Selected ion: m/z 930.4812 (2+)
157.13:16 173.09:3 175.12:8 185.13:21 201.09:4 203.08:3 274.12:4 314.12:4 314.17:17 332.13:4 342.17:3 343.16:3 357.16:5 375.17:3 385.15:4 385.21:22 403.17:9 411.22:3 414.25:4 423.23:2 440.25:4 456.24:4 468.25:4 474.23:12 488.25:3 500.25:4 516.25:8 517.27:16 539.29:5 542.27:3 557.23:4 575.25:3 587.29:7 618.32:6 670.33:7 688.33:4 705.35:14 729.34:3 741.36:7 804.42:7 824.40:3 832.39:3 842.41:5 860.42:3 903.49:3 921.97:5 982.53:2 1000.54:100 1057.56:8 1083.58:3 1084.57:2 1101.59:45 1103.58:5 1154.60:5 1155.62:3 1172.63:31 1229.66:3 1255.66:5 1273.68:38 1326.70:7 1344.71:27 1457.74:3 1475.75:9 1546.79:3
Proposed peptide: AIEAMATATPVVSTPTGSR
Chance of being right: 0.99
Molecular formula: C78H134N22O28S; Monoisotopic mass: 1858.9459 Da; Precursor mass error: +1.1 ppm; Share of listed intensity explained: 84%; Cleavages seen: 14 of 18; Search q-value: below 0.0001; Source protein: Glycosyltransferase (FRAAL6265, Q0RCD7); Taxon: Frankia alni; Neutral mass: 1858.948 Da
Explained peaks:
ion	m/z
y10	1000.54
y11	1101.59
y13	1273.68
y12	1172.63
y14	1344.71
b4	385.21
b2	185.13
b3	314.17
y5	517.27
a2	157.13
y7	705.35
y15	1475.75
internal-EAMA	403.17
y1	175.12
b5	516.25
y8	804.42
y14-H2O	1326.70
b7-H2O	670.33
b8-H2O	741.36
b6	587.29
y6	618.32
prec-NH3 2+	921.97
y13-H2O	1255.66
b9-H2O	842.41
b7	688.33
internal-EAM-H2O	314.12
internal-AMA	274.12
y5-NH3	500.25
internal-EAM	332.13
internal-EA	201.09
y15-H2O	1457.74
internal-AMAT	375.17
y9	903.49
b9	860.42
internal-PTGS	343.16
a5	488.25
y16	1546.79
y11-H2O	1083.58
internal-AT	173.09
internal-AM	203.08
y11-NH3	1084.57
y10-H2O	982.53

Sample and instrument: Biological source: Frankia alni ACN14a. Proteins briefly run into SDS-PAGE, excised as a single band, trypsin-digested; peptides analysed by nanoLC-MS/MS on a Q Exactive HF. Conditions of this sample: strain: ACN14a. Proteins were proteolysed with trypsin.